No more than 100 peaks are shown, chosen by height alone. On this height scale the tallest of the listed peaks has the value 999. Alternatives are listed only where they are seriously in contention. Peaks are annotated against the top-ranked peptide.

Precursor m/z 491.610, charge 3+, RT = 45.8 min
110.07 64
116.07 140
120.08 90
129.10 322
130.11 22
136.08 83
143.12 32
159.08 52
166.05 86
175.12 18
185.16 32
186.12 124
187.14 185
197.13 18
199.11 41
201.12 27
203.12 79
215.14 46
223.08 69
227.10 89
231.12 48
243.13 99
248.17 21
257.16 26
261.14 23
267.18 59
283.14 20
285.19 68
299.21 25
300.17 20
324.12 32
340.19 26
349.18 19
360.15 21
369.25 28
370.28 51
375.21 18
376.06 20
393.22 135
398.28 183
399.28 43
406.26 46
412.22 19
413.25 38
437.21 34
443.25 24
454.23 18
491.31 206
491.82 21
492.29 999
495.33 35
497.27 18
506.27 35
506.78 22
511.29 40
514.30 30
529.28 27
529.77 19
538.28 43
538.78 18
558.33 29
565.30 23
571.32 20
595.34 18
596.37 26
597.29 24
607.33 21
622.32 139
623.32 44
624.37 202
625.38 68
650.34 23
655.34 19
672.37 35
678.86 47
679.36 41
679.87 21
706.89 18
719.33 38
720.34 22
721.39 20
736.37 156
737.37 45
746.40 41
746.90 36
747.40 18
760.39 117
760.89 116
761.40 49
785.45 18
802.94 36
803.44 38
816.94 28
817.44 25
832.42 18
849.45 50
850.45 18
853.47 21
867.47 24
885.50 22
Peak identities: y1 +M[+15.9949] at 166.05 | y2 +G at 223.08 | y3 +T at 324.12 | y4 +L at 437.21 | y5 +K at 565.30 | y6 +G at 622.32 | y7 +N at 736.37 | y8 +L at 849.45 | y10++ +PE at 538.28 | b2 +GK at 186.12 | b3 +V at 285.19 | b4 +I at 398.28 | b5 +P at 495.33 | b5++ at 248.17 | b6 +E at 624.37 | y2-CH4SO at 159.08 | y6-CH4SO at 558.33 | y7-CH4SO at 672.37 | y7-NH3 at 719.33 | y8-CH4SO at 785.45 | y8-NH3 at 832.42 | y10-CH4SO++ at 506.27 | y10-H2O++ at 529.28 | y10-NH3++ at 529.77 | b3-H2O at 267.18 | a4 at 370.28 | a6 at 596.37 | int GKL at 299.21 | int NGK at 300.17 | int IPE at 340.19 | int LNGK at 413.25 | b4 13C at 399.28 | y10-CH4SO++ 13C at 506.78 | y10++ 13C at 538.78 | y6 13C at 623.32 | b6 13C at 625.38 | y7-NH3 13C at 720.34 | y7 13C at 737.37 | y8 13C at 850.45
Candidate sequences:
#1 GKVIPELNGKLTGM[+15.9949], probability 50%
#2 GKVLPELNGKLTGM[+15.9949], probability 50%
Measured neutral mass: 1471.808 Da

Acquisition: The study's record names Escherichia coli and Homo sapiens. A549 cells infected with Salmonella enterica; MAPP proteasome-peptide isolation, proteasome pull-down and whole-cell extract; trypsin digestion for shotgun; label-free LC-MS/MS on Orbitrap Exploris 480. Digestion: none; peptides measured without protease treatment. MS/MS on Orbitrap Exploris 480, fragmentation by HCD.